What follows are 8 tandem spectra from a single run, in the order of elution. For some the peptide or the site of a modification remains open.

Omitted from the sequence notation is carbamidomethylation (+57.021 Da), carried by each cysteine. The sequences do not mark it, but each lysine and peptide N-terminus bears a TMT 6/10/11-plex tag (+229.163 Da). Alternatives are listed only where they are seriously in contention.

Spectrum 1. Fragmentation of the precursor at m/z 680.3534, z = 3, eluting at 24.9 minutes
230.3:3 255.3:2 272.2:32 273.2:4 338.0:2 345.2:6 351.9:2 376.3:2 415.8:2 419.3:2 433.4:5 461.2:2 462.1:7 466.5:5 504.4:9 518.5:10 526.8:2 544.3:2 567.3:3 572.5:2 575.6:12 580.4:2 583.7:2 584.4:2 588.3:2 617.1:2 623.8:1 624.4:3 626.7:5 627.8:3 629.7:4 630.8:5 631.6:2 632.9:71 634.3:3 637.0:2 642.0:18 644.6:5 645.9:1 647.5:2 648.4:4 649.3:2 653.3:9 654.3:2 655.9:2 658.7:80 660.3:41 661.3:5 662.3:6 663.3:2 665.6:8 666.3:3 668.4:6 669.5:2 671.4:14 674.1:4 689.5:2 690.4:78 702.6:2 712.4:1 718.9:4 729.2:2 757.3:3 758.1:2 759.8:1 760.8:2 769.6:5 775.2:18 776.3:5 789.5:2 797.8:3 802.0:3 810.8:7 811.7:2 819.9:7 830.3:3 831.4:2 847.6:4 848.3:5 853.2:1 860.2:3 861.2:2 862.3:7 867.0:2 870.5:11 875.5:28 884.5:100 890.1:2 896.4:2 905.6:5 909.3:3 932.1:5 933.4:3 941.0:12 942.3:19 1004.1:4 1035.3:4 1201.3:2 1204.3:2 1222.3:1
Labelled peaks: [(272.2, "y2"), (660.3, "y6"), (775.2, "y7"), (345.2, "b1"), (518.5, "b5^2"), (575.6, "b6^2"), (632.9, "b7^2"), (690.4, "b8^2"), (718.9, "b9^2"), (769.6, "b10^2"), (884.5, "b12^2"), (905.6, "b4-NH3"), (875.5, "b12-H2O^2"), (661.3, "y6 iso1"), (776.3, "y7 iso1")]
Best match: DKYGINDN[Deamidated]GTTEPR, probability 99%
Theoretical neutral mass: 2038.0373 Da
Precursor neutral mass: 2038.038 Da

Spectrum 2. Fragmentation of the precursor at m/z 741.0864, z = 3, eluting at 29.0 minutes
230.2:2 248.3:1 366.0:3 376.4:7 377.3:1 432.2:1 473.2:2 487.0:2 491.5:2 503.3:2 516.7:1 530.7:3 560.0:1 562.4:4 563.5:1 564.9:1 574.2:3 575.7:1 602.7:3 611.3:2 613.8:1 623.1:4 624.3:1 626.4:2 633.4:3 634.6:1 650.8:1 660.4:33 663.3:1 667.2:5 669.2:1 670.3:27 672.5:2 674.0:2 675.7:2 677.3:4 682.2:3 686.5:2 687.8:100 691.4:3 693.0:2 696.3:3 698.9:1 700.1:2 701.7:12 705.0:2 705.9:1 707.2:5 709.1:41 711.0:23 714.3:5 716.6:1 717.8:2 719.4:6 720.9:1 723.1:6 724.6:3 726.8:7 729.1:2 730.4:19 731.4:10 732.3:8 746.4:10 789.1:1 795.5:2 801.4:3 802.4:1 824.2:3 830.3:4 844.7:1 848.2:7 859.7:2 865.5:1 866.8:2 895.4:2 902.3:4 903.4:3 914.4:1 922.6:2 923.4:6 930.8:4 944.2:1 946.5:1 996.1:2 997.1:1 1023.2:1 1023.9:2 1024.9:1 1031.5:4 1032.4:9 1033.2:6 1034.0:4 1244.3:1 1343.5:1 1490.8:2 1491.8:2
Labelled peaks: [(376.4, "y1"), (562.4, "y3"), (633.4, "y4"), (730.4, "y5"), (801.4, "y6"), (746.4, "b12^2"), (830.3, "b14^2"), (701.7, "b11-H2O^2"), (672.5, "a2"), (660.4, "y12^2 or b10^2"), (377.3, "y1 iso1"), (563.5, "y3 iso1"), (634.6, "y4 iso1"), (731.4, "y5 iso1"), (802.4, "y6 iso1")]
Best match: LKGSGASSGDTAPAADK isolated at M+1, probability 99%
Theoretical neutral mass: 2219.2366 Da
Precursor neutral mass: 2220.237 Da (M+1 peak)

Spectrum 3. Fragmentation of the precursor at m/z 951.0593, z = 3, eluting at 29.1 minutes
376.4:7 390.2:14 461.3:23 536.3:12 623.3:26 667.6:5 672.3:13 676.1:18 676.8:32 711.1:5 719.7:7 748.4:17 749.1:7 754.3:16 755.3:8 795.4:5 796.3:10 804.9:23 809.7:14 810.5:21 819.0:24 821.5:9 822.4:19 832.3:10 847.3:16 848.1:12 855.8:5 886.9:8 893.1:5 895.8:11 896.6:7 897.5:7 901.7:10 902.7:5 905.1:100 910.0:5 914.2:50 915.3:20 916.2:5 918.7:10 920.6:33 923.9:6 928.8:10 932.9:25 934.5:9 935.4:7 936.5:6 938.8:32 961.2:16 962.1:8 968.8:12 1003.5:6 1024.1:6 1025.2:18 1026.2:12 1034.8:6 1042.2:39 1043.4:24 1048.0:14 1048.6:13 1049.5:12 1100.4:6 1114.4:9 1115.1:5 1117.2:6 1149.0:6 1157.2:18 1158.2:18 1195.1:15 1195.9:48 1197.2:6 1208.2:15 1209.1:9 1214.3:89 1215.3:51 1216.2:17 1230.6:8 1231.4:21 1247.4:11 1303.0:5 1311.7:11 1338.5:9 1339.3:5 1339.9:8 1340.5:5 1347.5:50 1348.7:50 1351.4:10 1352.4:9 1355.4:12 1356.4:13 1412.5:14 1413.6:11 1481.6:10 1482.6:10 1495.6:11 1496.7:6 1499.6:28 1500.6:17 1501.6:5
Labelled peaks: [(536.3, "y2"), (623.3, "y3"), (754.3, "y4"), (914.2, "y5"), (1042.2, "y6"), (1157.2, "y7"), (1214.3, "y8"), (1351.4, "y9"), (676.1, "y9^2"), (719.7, "y10^2"), (1495.6, "y11"), (748.4, "y11^2"), (901.7, "y13^2"), (1195.9, "y18^2"), (390.2, "b1"), (672.3, "b4"), (832.3, "b5"), (961.2, "b6"), (1208.2, "b8"), (1355.4, "b9"), (1412.5, "b10"), (1499.6, "b11"), (819.0, "b12^2"), (847.3, "b13^2"), (905.1, "b14^2"), (968.8, "b15^2"), (1048.6, "b16^2"), (1114.4, "b17^2"), (1025.2, "y6-NH3"), (809.7, "b12-H2O^2"), (895.8, "b14-H2O^2"), (755.3, "y4 iso1"), (915.3, "y5 iso1"), (962.1, "b6 iso1"), (1026.2, "y6-NH3 iso1"), (1209.1, "b8 iso1"), (1215.3, "y8 iso1"), (1352.4, "y9 iso1"), (1356.4, "b9 iso1"), (1413.6, "b10 iso1"), (1496.7, "y11 iso1"), (1500.6, "b11 iso1")]
Best match: CAPNCESCFGSHGDQCMSCK isolated at M+1, probability 99%
Theoretical neutral mass: 2849.1524 Da
Precursor neutral mass: 2850.156 Da (M+1 peak)

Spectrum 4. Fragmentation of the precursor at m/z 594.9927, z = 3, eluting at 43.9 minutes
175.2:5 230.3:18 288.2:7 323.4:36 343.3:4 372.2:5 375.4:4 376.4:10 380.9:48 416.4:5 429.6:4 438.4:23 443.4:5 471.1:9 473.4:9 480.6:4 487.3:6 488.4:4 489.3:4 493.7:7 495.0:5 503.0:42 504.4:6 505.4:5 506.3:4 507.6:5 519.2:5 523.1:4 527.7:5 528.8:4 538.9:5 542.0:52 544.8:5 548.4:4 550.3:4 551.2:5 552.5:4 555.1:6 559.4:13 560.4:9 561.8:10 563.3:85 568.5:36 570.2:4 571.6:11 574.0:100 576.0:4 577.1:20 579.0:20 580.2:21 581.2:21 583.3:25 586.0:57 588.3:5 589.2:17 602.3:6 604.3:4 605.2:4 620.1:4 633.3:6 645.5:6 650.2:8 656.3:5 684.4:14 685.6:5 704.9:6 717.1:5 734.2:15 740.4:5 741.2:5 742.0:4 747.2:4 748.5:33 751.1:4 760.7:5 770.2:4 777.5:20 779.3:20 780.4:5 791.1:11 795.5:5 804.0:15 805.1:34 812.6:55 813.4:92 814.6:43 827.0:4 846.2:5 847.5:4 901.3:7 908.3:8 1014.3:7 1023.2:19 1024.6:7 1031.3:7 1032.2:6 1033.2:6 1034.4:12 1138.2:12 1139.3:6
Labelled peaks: [(323.4, "y3^2"), (438.4, "y5^2"), (684.4, "y9^2"), (734.2, "y10^2"), (650.2, "b4"), (779.3, "b5"), (908.3, "b6"), (1023.2, "b7"), (1138.2, "b8"), (748.5, "b9^2"), (805.1, "b10^2"), (380.9, "y4^2 or b5-H2O^2"), (503.0, "b3 or y6^2"), (589.2, "prec-H2O^3"), (780.4, "b5 iso1"), (1139.3, "b8 iso1")]
Best match: SVSFEEDDKIR, probability 99%
Theoretical neutral mass: 1781.9565 Da
Precursor neutral mass: 1781.956 Da

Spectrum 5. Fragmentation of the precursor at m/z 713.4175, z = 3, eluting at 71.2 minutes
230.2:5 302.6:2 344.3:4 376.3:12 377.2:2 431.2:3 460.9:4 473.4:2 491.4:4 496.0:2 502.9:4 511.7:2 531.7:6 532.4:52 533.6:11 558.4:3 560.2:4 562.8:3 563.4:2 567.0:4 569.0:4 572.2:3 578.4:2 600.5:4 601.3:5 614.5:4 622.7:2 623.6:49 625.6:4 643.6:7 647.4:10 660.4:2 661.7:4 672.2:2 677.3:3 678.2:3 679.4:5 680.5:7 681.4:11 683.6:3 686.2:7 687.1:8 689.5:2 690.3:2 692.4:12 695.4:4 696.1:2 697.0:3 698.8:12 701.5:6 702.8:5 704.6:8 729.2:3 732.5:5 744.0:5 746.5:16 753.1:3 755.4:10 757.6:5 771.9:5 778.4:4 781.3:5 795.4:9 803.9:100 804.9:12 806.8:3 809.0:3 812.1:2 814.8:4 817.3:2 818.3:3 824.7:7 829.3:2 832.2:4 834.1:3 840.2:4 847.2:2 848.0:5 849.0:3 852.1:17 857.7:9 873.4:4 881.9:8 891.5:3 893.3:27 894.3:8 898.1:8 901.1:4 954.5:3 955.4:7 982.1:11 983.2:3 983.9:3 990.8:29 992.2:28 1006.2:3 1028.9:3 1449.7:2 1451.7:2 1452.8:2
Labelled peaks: [(376.3, "y1"), (532.4, "y3"), (647.4, "y4"), (567.0, "y6^2"), (623.6, "y7^2"), (681.4, "y8^2"), (898.1, "y12^2"), (344.3, "b1"), (491.4, "b2"), (578.4, "b3"), (679.4, "b4"), (778.4, "b5"), (893.3, "b6"), (746.5, "b9^2"), (803.9, "b10^2"), (795.4, "b10-H2O^2 or b10-NH3^2"), (377.2, "y1 iso1"), (533.6, "y3 iso1"), (894.3, "b6 iso1")]
Best match: NFSTVDIQKN[Deamidated]GVK, probability 99%
Theoretical neutral mass: 2137.2352 Da
Precursor neutral mass: 2137.231 Da

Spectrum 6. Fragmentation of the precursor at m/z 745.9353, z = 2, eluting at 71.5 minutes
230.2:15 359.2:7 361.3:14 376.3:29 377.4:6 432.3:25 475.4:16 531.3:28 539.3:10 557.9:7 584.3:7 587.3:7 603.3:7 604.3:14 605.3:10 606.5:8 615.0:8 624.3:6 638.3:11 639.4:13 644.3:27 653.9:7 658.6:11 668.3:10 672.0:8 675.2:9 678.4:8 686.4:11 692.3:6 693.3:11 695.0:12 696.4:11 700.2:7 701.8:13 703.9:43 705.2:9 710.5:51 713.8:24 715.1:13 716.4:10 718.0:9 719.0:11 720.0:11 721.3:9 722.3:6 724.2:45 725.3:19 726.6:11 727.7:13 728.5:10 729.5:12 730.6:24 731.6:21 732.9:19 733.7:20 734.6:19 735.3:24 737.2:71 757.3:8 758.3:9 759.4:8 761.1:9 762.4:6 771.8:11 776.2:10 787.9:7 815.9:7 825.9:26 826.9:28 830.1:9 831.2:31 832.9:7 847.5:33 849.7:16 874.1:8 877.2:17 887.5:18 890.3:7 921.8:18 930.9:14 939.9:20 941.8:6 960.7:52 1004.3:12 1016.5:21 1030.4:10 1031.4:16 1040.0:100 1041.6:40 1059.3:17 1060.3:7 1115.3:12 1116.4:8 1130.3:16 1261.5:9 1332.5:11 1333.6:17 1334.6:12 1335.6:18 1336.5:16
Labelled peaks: [(376.3, "y1"), (475.4, "y2"), (604.3, "y3"), (847.5, "y5"), (960.7, "y6"), (361.3, "b1"), (432.3, "b2"), (531.3, "b3"), (644.3, "b4"), (758.3, "b5"), (887.5, "b6"), (1016.5, "b7"), (359.2, "y1-NH3"), (587.3, "y3-NH3"), (716.4, "y4-NH3"), (737.2, "prec-H2O^2"), (377.4, "y1 iso1")]
Best match: MAVLNEQ[Deamidated]VK, probability 98%
Theoretical neutral mass: 1489.8580 Da
Precursor neutral mass: 1489.856 Da

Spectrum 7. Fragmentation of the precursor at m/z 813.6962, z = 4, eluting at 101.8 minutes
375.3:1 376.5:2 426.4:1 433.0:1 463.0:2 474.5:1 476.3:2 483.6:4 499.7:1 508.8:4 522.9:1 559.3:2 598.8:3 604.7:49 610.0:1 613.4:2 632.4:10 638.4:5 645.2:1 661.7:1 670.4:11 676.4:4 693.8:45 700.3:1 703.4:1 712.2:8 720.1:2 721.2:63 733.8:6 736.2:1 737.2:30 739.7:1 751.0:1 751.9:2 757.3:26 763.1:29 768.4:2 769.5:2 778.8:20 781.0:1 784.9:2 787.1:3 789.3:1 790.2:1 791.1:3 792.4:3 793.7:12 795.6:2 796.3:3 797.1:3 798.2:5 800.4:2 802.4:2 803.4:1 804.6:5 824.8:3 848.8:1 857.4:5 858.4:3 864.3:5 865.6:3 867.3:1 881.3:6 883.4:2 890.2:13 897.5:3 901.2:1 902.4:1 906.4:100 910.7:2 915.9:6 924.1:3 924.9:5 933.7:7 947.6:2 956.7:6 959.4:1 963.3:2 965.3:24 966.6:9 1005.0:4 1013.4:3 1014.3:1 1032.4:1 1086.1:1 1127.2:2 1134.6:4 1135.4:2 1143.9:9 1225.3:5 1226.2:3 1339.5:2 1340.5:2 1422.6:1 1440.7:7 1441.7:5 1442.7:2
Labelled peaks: [(733.8, "y2"), (693.8, "y9^2"), (737.2, "y10^2"), (793.7, "y11^2"), (906.4, "y13^2"), (956.7, "y14^2"), (1143.9, "y17^2"), (763.1, "y17^3"), (1440.7, "b11"), (721.2, "b11^2"), (890.2, "b14^2"), (933.7, "b15^2"), (632.4, "y14-H2O^3"), (604.7, "y13^3 or b4"), (670.4, "b10^2 or y15-H2O^3"), (1441.7, "b11 iso1")]
Best match: SSSLEMTPYNTPQLSPATTPANKK isolated at M+1, probability 60%; or SSSLEMTPYNTPQLSPATTPAN[Deamidated]KK, probability 40%
Precursor neutral mass: 3250.756 Da (M+1 peak)

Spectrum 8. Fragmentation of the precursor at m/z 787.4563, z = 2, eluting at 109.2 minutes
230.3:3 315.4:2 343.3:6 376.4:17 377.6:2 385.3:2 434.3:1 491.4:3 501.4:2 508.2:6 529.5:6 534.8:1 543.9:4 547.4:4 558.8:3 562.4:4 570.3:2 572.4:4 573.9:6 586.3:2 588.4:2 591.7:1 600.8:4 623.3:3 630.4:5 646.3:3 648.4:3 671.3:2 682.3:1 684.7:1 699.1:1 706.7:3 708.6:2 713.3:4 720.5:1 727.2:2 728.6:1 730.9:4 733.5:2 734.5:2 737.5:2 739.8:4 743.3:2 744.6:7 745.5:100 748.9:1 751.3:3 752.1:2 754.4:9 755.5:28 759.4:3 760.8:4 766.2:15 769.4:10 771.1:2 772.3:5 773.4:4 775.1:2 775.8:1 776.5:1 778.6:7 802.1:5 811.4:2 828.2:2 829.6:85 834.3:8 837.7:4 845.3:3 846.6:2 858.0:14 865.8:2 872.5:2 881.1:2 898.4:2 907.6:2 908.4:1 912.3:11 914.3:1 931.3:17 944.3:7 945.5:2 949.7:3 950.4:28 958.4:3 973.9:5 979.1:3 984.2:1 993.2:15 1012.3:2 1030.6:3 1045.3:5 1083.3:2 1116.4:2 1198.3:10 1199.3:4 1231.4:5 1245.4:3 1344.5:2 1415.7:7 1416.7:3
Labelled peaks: [(376.4, "y1"), (491.4, "y2"), (562.4, "y3"), (829.6, "y6"), (343.3, "b1"), (529.5, "b2"), (630.4, "b3"), (745.5, "b4"), (754.4, "y5-H2O"), (755.5, "y5-NH3"), (315.4, "a1"), (501.4, "a2"), (377.6, "y1 iso1")]
Best match: LWTN[Deamidated]GPIADK, probability 99%
Theoretical neutral mass: 1572.8917 Da
Precursor neutral mass: 1572.898 Da

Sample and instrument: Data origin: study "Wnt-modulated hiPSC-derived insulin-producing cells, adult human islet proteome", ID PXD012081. The sample analysed here came from Homo sapiens. Experimental condition: run type: fraction series; material: hiPSC-derived pancreatic endocrine cells and adult pancreatic islets (mixed in TMT pool); extract: basic pH reversed-phase peptide fraction. Proteolysis was carried out with trypsin. Which instrument and fragmentation? Orbitrap Fusion and CID. MS2 resolution: low (0.5 m/z tolerance).